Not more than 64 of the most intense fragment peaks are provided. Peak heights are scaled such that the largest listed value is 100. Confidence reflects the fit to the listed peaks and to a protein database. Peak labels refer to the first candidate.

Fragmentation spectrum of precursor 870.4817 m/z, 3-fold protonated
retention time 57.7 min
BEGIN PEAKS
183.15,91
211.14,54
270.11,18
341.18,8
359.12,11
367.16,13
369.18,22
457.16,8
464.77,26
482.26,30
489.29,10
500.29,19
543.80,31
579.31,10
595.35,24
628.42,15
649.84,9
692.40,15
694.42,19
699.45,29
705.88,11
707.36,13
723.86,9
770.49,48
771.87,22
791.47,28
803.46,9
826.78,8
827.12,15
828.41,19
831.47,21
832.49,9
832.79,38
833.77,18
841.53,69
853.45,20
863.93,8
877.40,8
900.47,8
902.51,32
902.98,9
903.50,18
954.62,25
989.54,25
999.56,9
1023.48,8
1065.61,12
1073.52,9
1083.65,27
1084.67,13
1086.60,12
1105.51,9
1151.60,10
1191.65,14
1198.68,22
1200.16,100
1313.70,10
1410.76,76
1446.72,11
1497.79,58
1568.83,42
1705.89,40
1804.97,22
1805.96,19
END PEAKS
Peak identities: 183.15 = a2, 211.14 = b2, 270.11 = int(PGD), 367.16 = int(PPGD), 369.18 = int(PGDV), 457.16 = int(PDDE), 482.26 = int(PGDVL), 579.31 = b6, 595.35 = int(PGDVLI), 628.42 = y5, 692.40 = b7, 699.45 = y6, 705.88 = y13^2, 770.49 = y7, 828.41 = b16^2, 832.79 = y24^3, 841.53 = y8, 853.45 = y16^2, 902.98 = y17^2, 954.62 = y9, 1065.61 = y20^2, 1083.65 = y10, 1191.65 = y23-NH3^2, 1198.68 = y11, 1200.16 = y23^2, 1313.70 = y12, 1410.76 = y13, 1497.79 = y14, 1568.83 = y15, 1705.89 = y16, 1804.97 = y17
Ranked matches: {"LPPGDVLIVHASPDDELAAANILLR": 0.99}
PTMs: none | Monoisotopic mass: 2608.4225 Da | Precursor mass error: +0.3 ppm | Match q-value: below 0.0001 | Protein match: Leucine-binding protein domain-containing protein (FRAAL6287, Q0RCB7) | Observed mass: 2608.423 Da

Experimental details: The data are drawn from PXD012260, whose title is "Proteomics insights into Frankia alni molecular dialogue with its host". This one is from Frankia alni ACN14a. Sample conditions: strain: ACN14a. The proteins had been digested by trypsin. Run on Q Exactive.